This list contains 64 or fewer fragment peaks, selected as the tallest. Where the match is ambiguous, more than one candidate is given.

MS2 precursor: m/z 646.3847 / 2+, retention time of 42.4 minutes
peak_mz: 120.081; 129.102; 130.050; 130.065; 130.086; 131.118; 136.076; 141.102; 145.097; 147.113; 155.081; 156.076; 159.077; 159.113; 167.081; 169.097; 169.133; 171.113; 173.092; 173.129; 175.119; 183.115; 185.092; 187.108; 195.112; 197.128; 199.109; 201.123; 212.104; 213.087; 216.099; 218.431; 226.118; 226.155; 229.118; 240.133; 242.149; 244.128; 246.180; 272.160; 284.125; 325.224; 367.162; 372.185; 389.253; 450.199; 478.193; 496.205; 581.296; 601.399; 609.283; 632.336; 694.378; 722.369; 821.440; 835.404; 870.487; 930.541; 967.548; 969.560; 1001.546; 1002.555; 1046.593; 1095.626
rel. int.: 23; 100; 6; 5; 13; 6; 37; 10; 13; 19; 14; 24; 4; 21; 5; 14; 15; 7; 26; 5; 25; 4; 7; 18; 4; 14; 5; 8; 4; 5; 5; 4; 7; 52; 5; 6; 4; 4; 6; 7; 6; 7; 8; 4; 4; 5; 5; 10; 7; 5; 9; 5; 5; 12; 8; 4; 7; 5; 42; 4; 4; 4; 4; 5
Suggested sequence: VPKPGPDEILVK
Certainty: confident, 99%
Runners-up: none close
Chemical formula: C60H102N14O17 | Theoretical neutral mass: 1290.7547 Da | Share of listed intensity explained: 32% | Backbone bonds with an ion: 6 of 11 | Neutral mass: 1290.755 Da | Cleavage: one end was not made by the enzyme
Peak assignments: 129.102 [y1-H2O] | 130.086 [y1-NH3] | 147.113 [y1] | 169.133 [a2] | 197.128 [b2] | 246.180 [y2] | 325.224 [b3] | 601.399 [y5] | 870.487 [y8] | 967.548 [y9] | 1046.593 [b10] | 1095.626 [y10]

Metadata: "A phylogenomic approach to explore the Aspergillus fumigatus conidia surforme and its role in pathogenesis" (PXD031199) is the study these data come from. Experimental condition: material: conidial surface peptides (trypsin shaving); medium: potato dextrose agar. Digest: trypsin. Tandem mass spectra were obtained on Q Exactive HF.